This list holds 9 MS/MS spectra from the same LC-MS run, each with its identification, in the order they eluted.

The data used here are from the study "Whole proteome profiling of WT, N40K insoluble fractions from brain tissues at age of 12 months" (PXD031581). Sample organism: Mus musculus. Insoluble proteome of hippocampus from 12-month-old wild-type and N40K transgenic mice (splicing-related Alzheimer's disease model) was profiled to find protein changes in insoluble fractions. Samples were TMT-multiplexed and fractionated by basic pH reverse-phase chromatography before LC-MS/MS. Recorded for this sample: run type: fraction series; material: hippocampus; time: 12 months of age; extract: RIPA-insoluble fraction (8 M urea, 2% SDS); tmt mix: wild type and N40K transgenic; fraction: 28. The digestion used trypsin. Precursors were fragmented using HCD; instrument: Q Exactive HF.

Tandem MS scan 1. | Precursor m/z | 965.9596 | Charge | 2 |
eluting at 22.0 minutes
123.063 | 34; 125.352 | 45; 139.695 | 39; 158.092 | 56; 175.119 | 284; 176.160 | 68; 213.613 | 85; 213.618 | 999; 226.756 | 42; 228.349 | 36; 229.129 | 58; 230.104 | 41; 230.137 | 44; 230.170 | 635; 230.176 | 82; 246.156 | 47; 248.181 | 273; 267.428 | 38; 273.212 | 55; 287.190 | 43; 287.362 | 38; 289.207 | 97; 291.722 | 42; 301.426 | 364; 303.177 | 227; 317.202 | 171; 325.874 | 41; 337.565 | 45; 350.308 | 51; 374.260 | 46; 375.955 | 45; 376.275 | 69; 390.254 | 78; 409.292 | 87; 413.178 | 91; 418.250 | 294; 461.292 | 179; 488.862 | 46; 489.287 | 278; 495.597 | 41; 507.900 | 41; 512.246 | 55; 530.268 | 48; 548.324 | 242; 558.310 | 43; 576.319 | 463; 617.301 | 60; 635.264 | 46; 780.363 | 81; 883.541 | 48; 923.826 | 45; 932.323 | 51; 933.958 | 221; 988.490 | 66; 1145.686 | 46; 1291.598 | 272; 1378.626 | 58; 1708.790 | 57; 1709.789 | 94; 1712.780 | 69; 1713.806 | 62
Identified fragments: [(175.119, "y1+ +R"), (246.156, "y2+ +A"), (317.202, "b1+ +[TMT6plex]-S"), (418.250, "b2+ +T"), (489.287, "b3+ +A"), (576.319, "b4+ +S"), (988.490, "b8+"), (158.092, "y1-NH3+"), (229.129, "y2-NH3+"), (530.268, "y6-CH4SO+"), (617.301, "y7-CH4SO+"), (780.363, "y8-CH4SO+"), (1291.598, "y13-CH4SO+"), (1378.626, "y14-CH4SO+"), (558.310, "b4-H2O+"), (289.207, "a1+"), (390.254, "a2+"), (461.292, "a3+"), (548.324, "a4+"), (933.958, "prec-CH4SO++"), (413.178, "int PSNN"), (512.246, "int PSNNV"), (230.170, "whole tag")]
Best hit: [TMT6plex]-STASPSNNVYSGGSM[Oxidation]AR
ID confidence: 90%
Other contenders: none close
Modified residues: a TMT 6/10/11-plex tag on the N-terminus and oxidation on M15
Bonds covered: 7 of 16
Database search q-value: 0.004
Protein match: Serine/threonine-protein kinase MARK1 (Mark1, Q8VHJ5)

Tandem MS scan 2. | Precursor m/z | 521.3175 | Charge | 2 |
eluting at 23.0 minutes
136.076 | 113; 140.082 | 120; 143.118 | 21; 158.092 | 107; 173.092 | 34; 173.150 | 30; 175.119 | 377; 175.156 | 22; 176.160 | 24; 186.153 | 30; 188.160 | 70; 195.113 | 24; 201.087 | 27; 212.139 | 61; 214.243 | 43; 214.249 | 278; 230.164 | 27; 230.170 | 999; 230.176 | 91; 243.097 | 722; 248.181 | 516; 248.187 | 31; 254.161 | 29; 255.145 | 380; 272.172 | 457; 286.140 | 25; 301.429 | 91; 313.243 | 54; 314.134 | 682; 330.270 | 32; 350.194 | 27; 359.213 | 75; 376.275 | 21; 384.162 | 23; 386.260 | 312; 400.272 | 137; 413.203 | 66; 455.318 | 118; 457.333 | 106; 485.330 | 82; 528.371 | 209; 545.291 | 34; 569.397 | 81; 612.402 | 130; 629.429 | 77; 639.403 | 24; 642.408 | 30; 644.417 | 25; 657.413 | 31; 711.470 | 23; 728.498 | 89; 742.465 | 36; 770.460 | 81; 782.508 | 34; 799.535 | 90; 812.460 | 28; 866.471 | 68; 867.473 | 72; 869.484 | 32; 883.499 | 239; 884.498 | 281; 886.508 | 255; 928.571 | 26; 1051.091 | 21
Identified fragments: [(175.119, "y1+ +R"), (272.172, "y2+ +P"), (629.429, "y3+ +K[TMT6plex]"), (728.498, "y4+ +V"), (799.535, "y5+ +A"), (400.272, "y5++"), (928.571, "y6+ +E"), (243.097, "b2+ +[Acetyl]-AE"), (314.134, "b3+ +A"), (413.203, "b4+ +V"), (770.460, "b5+ +K[TMT6plex]"), (158.092, "y1-NH3+"), (254.161, "y2-H2O+"), (255.145, "y2-NH3+"), (612.402, "y3-NH3+"), (711.470, "y4-NH3+"), (782.508, "y5-NH3+"), (286.140, "a3+"), (742.465, "a5+"), (173.092, "int EA-CO"), (201.087, "int EA"), (455.318, "int K[TMT6plex]P"), (457.333, "int VK[TMT6plex]"), (528.371, "int AVK[TMT6plex]"), (657.413, "int EAVK[TMT6plex]"), (230.170, "whole tag")]
Best hit: [Acetyl]-AEAVK[TMT6plex]PR
ID confidence: 99%
Other contenders: none close
Modified residues: acetylation on the N-terminus and a TMT 6/10/11-plex tag on K5
Bonds covered: 6 of 6
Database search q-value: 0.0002
Protein match: Ectopic P granules protein 5 homolog (Epg5, Q80TA9)

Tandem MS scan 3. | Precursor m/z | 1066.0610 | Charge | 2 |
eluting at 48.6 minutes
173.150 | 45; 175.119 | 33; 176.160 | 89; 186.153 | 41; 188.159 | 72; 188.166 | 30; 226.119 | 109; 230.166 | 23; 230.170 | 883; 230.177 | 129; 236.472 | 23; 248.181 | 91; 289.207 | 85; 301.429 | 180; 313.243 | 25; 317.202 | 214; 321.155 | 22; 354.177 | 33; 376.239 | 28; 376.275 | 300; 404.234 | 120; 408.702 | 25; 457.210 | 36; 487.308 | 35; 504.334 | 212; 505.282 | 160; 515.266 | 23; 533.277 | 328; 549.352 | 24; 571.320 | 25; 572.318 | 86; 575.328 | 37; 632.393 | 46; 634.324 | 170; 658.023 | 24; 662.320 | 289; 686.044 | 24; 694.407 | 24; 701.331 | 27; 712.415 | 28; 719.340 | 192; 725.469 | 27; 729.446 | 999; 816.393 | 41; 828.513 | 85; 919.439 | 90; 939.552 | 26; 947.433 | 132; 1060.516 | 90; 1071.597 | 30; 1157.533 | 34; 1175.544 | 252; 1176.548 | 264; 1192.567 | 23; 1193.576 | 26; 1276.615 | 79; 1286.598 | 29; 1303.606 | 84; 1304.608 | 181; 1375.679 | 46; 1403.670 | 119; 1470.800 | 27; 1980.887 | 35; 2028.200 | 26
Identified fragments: [(376.275, "y1+ +K[TMT6plex]"), (504.334, "y2+ +Q"), (632.393, "y3+ +Q"), (729.446, "y4+ +P"), (828.513, "y5+ +V"), (1071.597, "y7+ +DQ"), (317.202, "b1+ +[TMT6plex]-S"), (404.234, "b2+ +S"), (533.277, "b3+ +E"), (662.320, "b4+ +E"), (719.340, "b5+ +G"), (816.393, "b6+ +P"), (947.433, "b7+ +M"), (1060.516, "b8+ +L"), (1175.544, "b9+ +D"), (1303.606, "b10+ +Q"), (487.308, "y2-NH3+"), (712.415, "y4-NH3+"), (939.552, "y6-NH3+"), (515.266, "b3-H2O+"), (701.331, "b5-H2O+"), (1157.533, "b9-H2O+"), (289.207, "a1+"), (376.239, "a2+"), (505.282, "a3+"), (634.324, "a4+"), (919.439, "a7+"), (226.119, "int PQ"), (354.177, "int PQQ"), (457.210, "int PMLD"), (230.170, "whole tag"), (1176.548, "b9+ isotope")]
Best hit: [TMT6plex]-SSEEGPMLDQVPQQK[TMT6plex]
ID confidence: 99%
Other contenders: none close
Modified residues: a TMT 6/10/11-plex tag on the N-terminus and a TMT 6/10/11-plex tag on K15
Bonds covered: 14 of 14
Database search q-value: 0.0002

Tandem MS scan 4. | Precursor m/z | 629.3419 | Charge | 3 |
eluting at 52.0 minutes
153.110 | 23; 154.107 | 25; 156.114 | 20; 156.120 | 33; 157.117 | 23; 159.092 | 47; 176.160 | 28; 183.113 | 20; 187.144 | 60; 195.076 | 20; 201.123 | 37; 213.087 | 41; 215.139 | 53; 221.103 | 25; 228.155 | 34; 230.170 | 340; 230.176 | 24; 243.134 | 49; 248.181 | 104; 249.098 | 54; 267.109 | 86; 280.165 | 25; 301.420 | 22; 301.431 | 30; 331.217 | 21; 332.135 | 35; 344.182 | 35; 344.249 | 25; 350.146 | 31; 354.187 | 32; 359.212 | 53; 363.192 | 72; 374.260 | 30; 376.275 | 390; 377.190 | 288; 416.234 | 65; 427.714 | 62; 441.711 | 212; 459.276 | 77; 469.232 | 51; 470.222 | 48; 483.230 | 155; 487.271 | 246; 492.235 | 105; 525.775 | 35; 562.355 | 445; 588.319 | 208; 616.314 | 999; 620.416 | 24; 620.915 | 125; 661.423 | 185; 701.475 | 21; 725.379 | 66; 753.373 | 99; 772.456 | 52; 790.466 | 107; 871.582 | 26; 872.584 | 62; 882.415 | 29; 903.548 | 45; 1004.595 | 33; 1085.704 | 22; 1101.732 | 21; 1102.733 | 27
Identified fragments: [(376.275, "y1+ +K[TMT6plex]"), (562.355, "y2+ +W"), (661.423, "y3+ +V"), (331.217, "y3++"), (790.466, "y4+ +E"), (903.548, "y5+ +L"), (1004.595, "y6+ +T"), (359.212, "b1+ +[TMT6plex]-E"), (416.234, "b2+ +G"), (487.271, "b3+ +A"), (616.314, "b4+ +E"), (753.373, "b5+ +H"), (377.190, "b5++"), (882.415, "b6+ +E"), (441.711, "b6++"), (492.235, "b7++ +T"), (772.456, "y4-H2O+"), (483.230, "b7-H2O++"), (459.276, "a3+"), (588.319, "a4+"), (725.379, "a5+"), (187.144, "int TL-CO"), (215.139, "int TL"), (243.134, "int LE"), (249.098, "int EH-H2O"), (267.109, "int EH"), (344.182, "int ETL"), (159.092, "imm(W)"), (230.170, "whole tag")]
Best hit: [TMT6plex]-EGAEHETLEVWK[TMT6plex]
ID confidence: 99%
Other contenders: none close
Modified residues: a TMT 6/10/11-plex tag on the N-terminus and a TMT 6/10/11-plex tag on K12
Bonds covered: 11 of 11
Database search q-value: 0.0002
Protein match: Dendrin (Ddn, Q80TS7)

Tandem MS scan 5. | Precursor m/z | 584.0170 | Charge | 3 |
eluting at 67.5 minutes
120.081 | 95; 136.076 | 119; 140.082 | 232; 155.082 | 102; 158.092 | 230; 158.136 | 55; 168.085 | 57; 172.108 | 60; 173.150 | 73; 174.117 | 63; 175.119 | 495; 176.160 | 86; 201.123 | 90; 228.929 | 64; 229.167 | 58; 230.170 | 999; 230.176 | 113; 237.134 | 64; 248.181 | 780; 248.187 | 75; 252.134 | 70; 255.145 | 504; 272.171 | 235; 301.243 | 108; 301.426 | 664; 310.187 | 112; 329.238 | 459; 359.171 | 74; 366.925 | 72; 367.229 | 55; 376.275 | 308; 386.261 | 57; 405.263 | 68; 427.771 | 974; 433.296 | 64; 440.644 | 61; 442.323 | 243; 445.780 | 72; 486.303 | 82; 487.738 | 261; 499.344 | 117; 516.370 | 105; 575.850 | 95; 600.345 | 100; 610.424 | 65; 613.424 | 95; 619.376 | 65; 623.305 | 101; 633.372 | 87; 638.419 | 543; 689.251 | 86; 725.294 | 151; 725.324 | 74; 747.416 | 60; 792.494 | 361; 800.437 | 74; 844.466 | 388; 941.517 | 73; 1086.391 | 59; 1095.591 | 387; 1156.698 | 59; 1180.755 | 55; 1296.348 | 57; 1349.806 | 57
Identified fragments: [(175.119, "y1+ +R"), (272.171, "y2+ +P"), (486.303, "y4+ +IT"), (600.345, "y5+ +N"), (747.416, "y6+ +F"), (844.466, "y7+ +P"), (941.517, "y8+ +P"), (1095.591, "y10+ +PG"), (329.238, "b1+ +[TMT6plex]-V"), (442.323, "b2+ +L"), (499.344, "b3+ +G"), (405.263, "b6++ +RPG"), (575.850, "b9++ +PPF"), (158.092, "y1-NH3+"), (255.145, "y2-NH3+"), (638.419, "b4-NH3+"), (792.494, "b6-NH3+"), (301.243, "a1+"), (252.134, "int PGP"), (359.171, "int PFN"), (120.081, "imm(F)"), (230.170, "whole tag")]
Best hit: [TMT6plex]-VLGRPGPPFNITPR
ID confidence: 99%
Other contenders: none close
Modified residues: a TMT 6/10/11-plex tag on the N-terminus
Bonds covered: 11 of 13
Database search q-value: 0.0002
Protein match: Dysferlin (Dysf, Q9ESD7)

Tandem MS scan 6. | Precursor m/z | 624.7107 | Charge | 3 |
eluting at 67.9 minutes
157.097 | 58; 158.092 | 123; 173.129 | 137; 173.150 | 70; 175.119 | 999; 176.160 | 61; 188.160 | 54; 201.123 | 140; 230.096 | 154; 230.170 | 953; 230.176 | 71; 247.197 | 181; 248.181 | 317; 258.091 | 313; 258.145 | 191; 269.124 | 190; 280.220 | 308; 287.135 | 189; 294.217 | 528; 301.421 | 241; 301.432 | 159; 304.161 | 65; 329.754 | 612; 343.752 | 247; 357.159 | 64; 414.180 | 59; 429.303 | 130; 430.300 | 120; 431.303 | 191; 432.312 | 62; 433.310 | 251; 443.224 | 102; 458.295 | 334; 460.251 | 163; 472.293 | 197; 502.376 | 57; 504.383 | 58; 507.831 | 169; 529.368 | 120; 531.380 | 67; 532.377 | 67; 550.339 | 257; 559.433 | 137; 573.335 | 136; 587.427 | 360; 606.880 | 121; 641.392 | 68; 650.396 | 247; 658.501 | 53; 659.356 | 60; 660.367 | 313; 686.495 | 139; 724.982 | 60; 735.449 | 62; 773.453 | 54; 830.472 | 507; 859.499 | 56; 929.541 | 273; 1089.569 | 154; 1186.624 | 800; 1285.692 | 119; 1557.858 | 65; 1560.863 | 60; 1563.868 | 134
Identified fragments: [(175.119, "y1+ +R"), (304.161, "y2+ +E"), (460.251, "y4+ +GV"), (573.335, "y5+ +I"), (660.367, "y6+ +S"), (773.453, "y7+ +L"), (830.472, "y8+ +G"), (929.541, "y9+ +V"), (1089.569, "y10+ +C[Carbamidomethyl]"), (1186.624, "y11+ +P"), (1285.692, "y12+ +V"), (587.427, "b1+ +[TMT6plex]-K[TMT6plex]"), (294.217, "b1++"), (686.495, "b2+ +V"), (343.752, "b2++"), (472.293, "b4++ +PC[Carbamidomethyl]"), (550.339, "b6++ +VG"), (606.880, "b7++ +L"), (650.396, "b8++ +S"), (735.449, "b10++ +IG"), (158.092, "y1-NH3+"), (287.135, "y2-NH3+"), (443.224, "y4-NH3+"), (641.392, "b8-H2O++"), (559.433, "a1+"), (658.501, "a2+"), (157.097, "int VG"), (173.129, "int LS-CO"), (201.123, "int LS"), (230.096, "int PC[Carbamidomethyl]-CO"), (258.091, "int PC[Carbamidomethyl]"), (258.145, "int GLS"), (357.159, "int VPC[Carbamidomethyl]"), (414.180, "int PC[Carbamidomethyl]VG"), (230.170, "whole tag")]
Best hit: [TMT6plex]-K[TMT6plex]VPC[Carbamidomethyl]VGLSIGVER
ID confidence: 99%
Other contenders: none close
Modified residues: a TMT 6/10/11-plex tag on the N-terminus, a TMT 6/10/11-plex tag on K1 and carbamidomethylation on C4
Bonds covered: 12 of 12
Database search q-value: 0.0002
Protein match: Histidine--tRNA ligase, cytoplasmic (Hars1, Q61035)

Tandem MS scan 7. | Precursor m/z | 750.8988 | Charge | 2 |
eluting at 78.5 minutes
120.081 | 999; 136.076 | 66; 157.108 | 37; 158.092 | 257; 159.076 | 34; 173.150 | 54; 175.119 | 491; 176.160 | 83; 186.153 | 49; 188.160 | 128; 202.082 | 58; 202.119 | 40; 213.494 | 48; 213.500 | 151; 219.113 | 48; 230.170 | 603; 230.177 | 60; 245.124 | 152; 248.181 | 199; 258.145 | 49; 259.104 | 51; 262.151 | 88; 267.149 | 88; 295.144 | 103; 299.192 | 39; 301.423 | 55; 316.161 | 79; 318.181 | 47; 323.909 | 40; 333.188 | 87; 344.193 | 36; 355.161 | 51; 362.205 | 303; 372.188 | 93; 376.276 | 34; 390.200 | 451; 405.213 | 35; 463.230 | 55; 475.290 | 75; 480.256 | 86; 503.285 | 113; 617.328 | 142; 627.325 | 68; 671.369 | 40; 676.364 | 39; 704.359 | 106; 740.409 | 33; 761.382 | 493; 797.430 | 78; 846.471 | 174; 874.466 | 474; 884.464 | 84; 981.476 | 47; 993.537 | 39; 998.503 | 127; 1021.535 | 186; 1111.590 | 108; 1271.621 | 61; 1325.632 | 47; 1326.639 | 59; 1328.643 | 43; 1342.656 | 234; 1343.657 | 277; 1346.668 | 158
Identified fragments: [(175.119, "y1+ +R"), (262.151, "y2+ +S"), (333.188, "y3+ +A"), (480.256, "y4+ +F"), (627.325, "y5+ +F"), (740.409, "y6+ +L"), (797.430, "y7+ +G"), (884.464, "y8+ +S"), (998.503, "y9+ +N"), (1111.590, "y10+ +L"), (390.200, "b1+ +[TMT6plex]-C[Carbamidomethyl]"), (503.285, "b2+ +L"), (617.328, "b3+ +N"), (704.359, "b4+ +S"), (761.382, "b5+ +G"), (874.466, "b6+ +L"), (1021.535, "b7+ +F"), (157.108, "y1-H2O+"), (158.092, "y1-NH3+"), (245.124, "y2-NH3+"), (316.161, "y3-NH3+"), (463.230, "y4-NH3+"), (981.476, "y9-NH3+"), (362.205, "a1+"), (475.290, "a2+"), (676.364, "a4+"), (846.471, "a6+"), (993.537, "a7+"), (159.076, "int AS"), (202.082, "int NS"), (219.113, "int FA"), (258.145, "int SGL"), (259.104, "int NSG"), (267.149, "int FF-CO"), (295.144, "int FF"), (318.181, "int GLF"), (372.188, "int LNSG"), (405.213, "int SGLF"), (120.081, "imm(F)"), (230.170, "whole tag")]
Best hit: [TMT6plex]-C[Carbamidomethyl]LNSGLFFASR
ID confidence: 99%
Other contenders: none close
Modified residues: a TMT 6/10/11-plex tag on the N-terminus and carbamidomethylation on C1
Bonds covered: 10 of 10
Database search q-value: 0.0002
Protein match: Sphingomyelin phosphodiesterase 3 (Smpd3, Q9JJY3)

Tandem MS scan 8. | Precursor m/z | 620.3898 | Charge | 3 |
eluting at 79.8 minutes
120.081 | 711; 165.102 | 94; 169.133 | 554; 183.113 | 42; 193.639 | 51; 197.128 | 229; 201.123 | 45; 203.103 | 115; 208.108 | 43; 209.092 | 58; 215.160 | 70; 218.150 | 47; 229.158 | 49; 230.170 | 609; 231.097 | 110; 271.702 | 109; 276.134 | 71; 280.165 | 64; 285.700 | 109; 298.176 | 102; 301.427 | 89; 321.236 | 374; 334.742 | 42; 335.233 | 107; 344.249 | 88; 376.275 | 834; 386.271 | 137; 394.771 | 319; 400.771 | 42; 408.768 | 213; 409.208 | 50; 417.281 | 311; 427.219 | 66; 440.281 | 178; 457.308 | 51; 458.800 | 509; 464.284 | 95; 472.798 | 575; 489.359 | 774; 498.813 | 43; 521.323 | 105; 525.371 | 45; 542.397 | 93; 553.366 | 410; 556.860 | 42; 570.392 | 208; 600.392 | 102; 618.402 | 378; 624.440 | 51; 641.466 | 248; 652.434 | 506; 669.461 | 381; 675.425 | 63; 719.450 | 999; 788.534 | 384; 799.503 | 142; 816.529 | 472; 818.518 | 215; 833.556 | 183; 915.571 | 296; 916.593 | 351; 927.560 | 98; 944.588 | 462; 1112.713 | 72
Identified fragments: [(376.275, "y1+ +K[TMT6plex]"), (489.359, "y2+ +L"), (618.402, "y3+ +E"), (719.450, "y4+ +T"), (818.518, "y5+ +V"), (915.571, "y6+ +P"), (386.271, "b1+ +[TMT6plex]-R"), (193.639, "b1++"), (457.308, "b2+ +A"), (229.158, "b2++"), (570.392, "b3+ +L"), (285.700, "b3++"), (669.461, "b4+ +V"), (335.233, "b4++"), (816.529, "b5+ +F"), (408.768, "b5++"), (944.588, "b6+ +Q"), (472.798, "b6++"), (521.323, "b7++ +P"), (600.392, "y3-H2O+"), (440.281, "b2-NH3+"), (553.366, "b3-NH3+"), (652.434, "b4-NH3+"), (799.503, "b5-NH3+"), (927.560, "b6-NH3+"), (464.284, "b6-NH3++"), (542.397, "a3+"), (641.466, "a4+"), (788.534, "a5+"), (916.593, "a6+"), (169.133, "int PV-CO"), (183.113, "int VT-H2O"), (197.128, "int PV"), (201.123, "int VT"), (203.103, "int TE-CO"), (231.097, "int TE"), (276.134, "int FQ"), (280.165, "int PVT-H2O"), (298.176, "int PVT"), (427.219, "int PVTE"), (120.081, "imm(F)"), (230.170, "whole tag")]
Best hit: [TMT6plex]-RALVFQPVTELK[TMT6plex]
ID confidence: 99%
Other contenders: none close
Modified residues: a TMT 6/10/11-plex tag on the N-terminus and a TMT 6/10/11-plex tag on K12
Bonds covered: 11 of 11
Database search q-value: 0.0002
Protein match: ATP-dependent 6-phosphofructokinase, muscle type (Pfkm, P47857)

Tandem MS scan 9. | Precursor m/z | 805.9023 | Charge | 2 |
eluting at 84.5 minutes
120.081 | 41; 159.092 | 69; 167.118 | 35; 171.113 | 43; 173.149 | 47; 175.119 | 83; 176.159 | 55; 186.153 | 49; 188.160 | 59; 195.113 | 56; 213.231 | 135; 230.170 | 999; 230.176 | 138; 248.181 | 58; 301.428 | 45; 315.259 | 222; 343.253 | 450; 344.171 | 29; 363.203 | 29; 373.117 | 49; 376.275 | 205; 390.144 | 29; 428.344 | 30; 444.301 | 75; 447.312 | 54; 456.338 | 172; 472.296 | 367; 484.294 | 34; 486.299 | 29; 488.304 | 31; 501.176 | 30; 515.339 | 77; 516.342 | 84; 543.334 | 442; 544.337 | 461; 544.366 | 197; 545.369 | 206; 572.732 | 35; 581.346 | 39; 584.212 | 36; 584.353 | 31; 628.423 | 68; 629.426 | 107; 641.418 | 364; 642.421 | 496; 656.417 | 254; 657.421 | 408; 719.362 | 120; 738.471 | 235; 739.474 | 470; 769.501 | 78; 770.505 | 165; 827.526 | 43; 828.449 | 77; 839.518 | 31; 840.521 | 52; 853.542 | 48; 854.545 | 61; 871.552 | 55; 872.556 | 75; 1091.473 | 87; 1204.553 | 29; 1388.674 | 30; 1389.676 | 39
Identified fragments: [(175.119, "y1+ +R"), (343.253, "b1+ +[TMT6plex]-L"), (456.338, "b2+ +L"), (828.449, "b5+ +PC[Carbamidomethyl]D"), (344.171, "y2-NH3+"), (719.362, "y5-CH4SO+"), (1091.473, "y8-CH4SO+"), (1204.553, "y9-CH4SO+"), (315.259, "a1+"), (428.344, "a2+"), (120.081, "imm(F)"), (159.092, "imm(W)"), (230.170, "whole tag")]
Best hit: [TMT6plex]-LLPC[Carbamidomethyl]DQM[Oxidation]FWR
ID confidence: 90%
Other contenders: none close
Modified residues: a TMT 6/10/11-plex tag on the N-terminus, carbamidomethylation on C4 and oxidation on M7
Bonds covered: 4 of 9
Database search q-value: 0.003
Protein match: Tectonin beta-propeller repeat-containing protein 1 (Tecpr1, Q80VP0)
Likely also present: [TMT6plex]-LEAIITPPPAK[TMT6plex] (2+), giving y1+ 376.275, y2+ 447.312, b2+ 472.296, b3+ 543.334, y3+ 544.366, y4+ 641.418, b4+ 656.417, y5+ 738.471, b5+ 769.501, y6+ 839.518